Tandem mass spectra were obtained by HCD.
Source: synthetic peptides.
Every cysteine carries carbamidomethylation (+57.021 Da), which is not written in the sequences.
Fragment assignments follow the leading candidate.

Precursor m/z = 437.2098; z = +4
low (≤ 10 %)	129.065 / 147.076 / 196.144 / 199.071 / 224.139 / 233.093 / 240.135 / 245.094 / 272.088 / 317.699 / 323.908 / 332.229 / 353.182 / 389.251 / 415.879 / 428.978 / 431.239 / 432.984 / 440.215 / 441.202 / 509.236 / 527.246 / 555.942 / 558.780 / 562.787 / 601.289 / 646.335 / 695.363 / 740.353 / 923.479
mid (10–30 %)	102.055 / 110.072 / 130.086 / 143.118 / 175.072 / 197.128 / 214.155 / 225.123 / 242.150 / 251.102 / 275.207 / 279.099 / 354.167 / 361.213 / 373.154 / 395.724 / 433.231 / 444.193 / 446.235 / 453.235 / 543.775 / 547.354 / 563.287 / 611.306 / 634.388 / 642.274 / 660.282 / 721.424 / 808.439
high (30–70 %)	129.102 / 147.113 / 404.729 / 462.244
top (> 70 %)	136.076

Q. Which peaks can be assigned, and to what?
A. 102.055 [E immonium]; 129.102 [y1-H2O]; 130.086 [y1-NH3]; 136.076 [Y immonium]; 147.076 [internal-SS-CO]; 147.113 [y1]; 175.072 [internal-SS]; 214.155 [a2]; 224.139 [b2-H2O]; 225.123 [b2-NH3]; 242.150 [b2]; 251.102 [internal-DY-CO]; 275.207 [y2]; 279.099 [internal-DY]; 317.699 [y6(2+)]; 332.229 [y3]; 353.182 [b3-H2O]; 354.167 [b3-NH3]; 361.213 [y7(2+)]; 395.724 [y8-H2O(2+)]; 404.729 [y8(2+)]; 440.215 [b4-H2O]; 441.202 [b4-NH3]; 453.235 [y9-H2O(2+)]; 462.244 [y9(2+)]; 527.246 [b5-H2O]; 543.775 [y10(2+)]; 547.354 [y5]; 601.289 [y11(2+)]; 634.388 [y6]; 642.274 [b6-H2O]; 660.282 [b6]; 721.424 [y7]; 923.479 [y9]

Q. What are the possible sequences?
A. QIESSDYDSSSSKGKK
ID confidence: secure, 99%
Competing matches: -

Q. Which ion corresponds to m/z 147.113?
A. m/z 147.113 is labelled y1, which refers to the last residue (K), charge 1+.

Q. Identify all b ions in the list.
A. b2 and b6.

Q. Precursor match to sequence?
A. Using the theoretical m/z of 437.2102, one obtains an error of -0.8 ppm.

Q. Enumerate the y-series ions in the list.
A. y1, y2, y3, y5, y6, y7, y8, y9, y10 and y11.